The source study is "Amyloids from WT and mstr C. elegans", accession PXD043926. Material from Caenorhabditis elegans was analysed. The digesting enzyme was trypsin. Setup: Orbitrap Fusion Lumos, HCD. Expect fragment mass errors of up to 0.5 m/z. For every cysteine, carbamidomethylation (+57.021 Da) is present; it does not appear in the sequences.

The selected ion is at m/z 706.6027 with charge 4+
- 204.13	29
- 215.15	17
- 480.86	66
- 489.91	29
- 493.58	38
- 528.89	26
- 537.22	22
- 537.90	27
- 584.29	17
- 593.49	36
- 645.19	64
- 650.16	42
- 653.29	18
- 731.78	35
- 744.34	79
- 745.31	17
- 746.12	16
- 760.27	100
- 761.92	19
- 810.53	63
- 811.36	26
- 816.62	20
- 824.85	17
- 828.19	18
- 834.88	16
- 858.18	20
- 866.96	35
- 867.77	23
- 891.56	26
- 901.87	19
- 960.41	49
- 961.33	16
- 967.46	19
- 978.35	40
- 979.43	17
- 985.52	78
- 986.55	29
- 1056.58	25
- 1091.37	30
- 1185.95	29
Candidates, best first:
* HGGDDYVFSLLTGYLEAPAGVKVDDGK | confident, 99%
Formula: C127H191N31O42
Error: +1.9 ppm
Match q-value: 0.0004
From protein: Cytochrome c domain-containing protein (cyc-1, Q18853)
Order taken from the database: H1-Y6, F8-S9, P18-D25, G26-K27
What each peak is: 760.27 = y7 or y15++; 744.34 = b7; 985.52 = y10; 645.19 = b6; 810.53 = y16++; 960.41 = b9-H2O; 650.16 = y13++; 978.35 = b9; 593.49 = y12++; 731.78 = y14++; 866.96 = y17++; 1091.37 = b10; 204.13 = y2; 489.91 = b9++; 986.55 = y10 isotope; 528.89 = y11++; 1056.58 = y11; 858.18 = y17-H2O++ or y24+++; 967.46 = y10-H2O or y19++; 653.29 = b12++; 745.31 = b7 isotope; 979.43 = b9 isotope; 961.33 = b9-H2O isotope